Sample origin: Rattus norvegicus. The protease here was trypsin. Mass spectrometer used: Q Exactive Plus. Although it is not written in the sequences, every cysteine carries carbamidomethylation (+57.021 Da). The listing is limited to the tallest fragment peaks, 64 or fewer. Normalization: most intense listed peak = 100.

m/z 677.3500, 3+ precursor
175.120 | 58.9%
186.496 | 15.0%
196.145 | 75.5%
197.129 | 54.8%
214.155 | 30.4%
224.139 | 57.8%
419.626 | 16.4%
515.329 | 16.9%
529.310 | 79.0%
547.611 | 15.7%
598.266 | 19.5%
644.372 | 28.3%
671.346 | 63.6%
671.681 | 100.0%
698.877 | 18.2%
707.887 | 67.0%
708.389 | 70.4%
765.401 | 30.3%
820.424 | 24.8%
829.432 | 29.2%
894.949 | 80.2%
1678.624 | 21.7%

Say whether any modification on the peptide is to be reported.
No, there is none to report.

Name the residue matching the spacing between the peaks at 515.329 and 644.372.
Delta = 129.043; match: glutamate (E) (residue mass 129.043).

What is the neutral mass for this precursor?
Neutral mass: 2029.028 Da; formula: (m/z − 1.00728) × 3.

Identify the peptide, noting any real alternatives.
QLMQDELDRKEEQVLR (99%)

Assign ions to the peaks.
175.120 = y1+, 515.329 = y4+, 644.372 = y5+, 529.310 = y8++, 707.887 = y11++, 765.401 = y12++, 829.432 = y13++, 894.949 = y14++, 698.877 = y11-H2O++, 820.424 = y13-H2O++, 224.139 = b2-H2O+, 598.266 = b5-H2O+, 214.155 = a2+, 671.346 = p-H2O+++, 671.681 = p-NH3+++, 708.389 = y11++ 13C

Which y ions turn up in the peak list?
y1, y4, y5, y8, y11, y12, y13 and y14.

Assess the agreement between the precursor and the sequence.
The m/z should be 677.3494 in theory, so the error is +1.0 ppm.